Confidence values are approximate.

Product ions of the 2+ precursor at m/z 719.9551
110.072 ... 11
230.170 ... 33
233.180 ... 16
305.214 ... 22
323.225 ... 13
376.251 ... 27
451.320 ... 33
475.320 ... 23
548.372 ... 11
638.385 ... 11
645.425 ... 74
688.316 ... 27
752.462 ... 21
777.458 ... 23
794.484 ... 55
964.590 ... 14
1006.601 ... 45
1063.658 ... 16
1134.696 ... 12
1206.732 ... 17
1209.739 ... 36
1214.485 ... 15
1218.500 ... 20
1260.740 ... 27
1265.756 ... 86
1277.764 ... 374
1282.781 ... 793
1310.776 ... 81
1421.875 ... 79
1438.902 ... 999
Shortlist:
* (+304.21)-AVYRPPK(+304.21), good, 90%
Mass error: +0.2 ppm
Matched intensity: 43%
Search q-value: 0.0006
Taxon: Python bivittatus
Fragment annotation: 1438.90 = parent+ | 645.43 = y3+ | 794.48 = b4+ | 451.32 = y1+ | 376.25 = b1+ | 777.46 = b4-NH3+ | 475.32 = b2+ | 305.21 = tag ion | 1063.66 = y6+ | 964.59 = y5+ | 548.37 = y2+ | 638.39 = b3+

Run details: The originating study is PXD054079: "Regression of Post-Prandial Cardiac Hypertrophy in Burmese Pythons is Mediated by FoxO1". The sample material stems from Python bivittatus. Digest: trypsin. MS instrument: Q Exactive HF-X. The software merged each recognised isotope cluster into one peak at charge 1.